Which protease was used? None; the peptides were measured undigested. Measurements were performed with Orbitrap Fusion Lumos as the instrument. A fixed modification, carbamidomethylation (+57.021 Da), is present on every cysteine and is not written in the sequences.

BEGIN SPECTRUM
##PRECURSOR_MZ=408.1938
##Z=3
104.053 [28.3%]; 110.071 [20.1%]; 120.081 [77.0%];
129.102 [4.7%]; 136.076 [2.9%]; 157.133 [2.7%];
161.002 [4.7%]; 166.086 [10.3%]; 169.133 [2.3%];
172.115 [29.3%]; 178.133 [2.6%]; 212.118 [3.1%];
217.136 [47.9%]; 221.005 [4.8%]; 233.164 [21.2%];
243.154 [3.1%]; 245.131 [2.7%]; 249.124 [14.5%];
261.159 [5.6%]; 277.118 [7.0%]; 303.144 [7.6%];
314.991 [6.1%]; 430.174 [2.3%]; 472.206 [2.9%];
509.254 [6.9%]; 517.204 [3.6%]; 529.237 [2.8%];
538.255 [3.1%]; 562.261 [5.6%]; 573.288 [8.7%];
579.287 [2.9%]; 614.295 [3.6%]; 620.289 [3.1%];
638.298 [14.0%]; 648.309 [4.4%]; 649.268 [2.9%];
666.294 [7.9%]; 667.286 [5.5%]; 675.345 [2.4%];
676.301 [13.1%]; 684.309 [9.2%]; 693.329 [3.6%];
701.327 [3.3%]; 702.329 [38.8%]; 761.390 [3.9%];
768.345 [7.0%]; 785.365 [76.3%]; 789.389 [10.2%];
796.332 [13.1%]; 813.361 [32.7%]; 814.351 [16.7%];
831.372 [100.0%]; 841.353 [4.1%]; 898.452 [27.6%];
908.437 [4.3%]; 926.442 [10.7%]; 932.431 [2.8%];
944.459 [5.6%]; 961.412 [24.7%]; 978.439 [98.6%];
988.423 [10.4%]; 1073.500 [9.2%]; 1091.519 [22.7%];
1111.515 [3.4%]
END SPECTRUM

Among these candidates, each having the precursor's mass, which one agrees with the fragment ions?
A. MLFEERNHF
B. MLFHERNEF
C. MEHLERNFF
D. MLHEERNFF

A.

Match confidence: 0.99
Interpreted peaks: 104.053 = M immonium, 110.071 = H immonium, 120.081 = F immonium, 166.086 = y1, 217.136 = a2, 233.164 = LF-CO internal, 245.131 = b2, 249.124 = FE-CO internal, 261.159 = LF internal, 277.118 = FE internal, 303.144 = y2, 529.237 = EERN internal, 562.261 = FEER internal, 573.288 = y4, 702.329 = y5, 813.361 = y6-H2O, 814.351 = y6-NH3, 831.372 = y6, 961.412 = y7-NH3, 978.439 = y7, 1091.519 = y8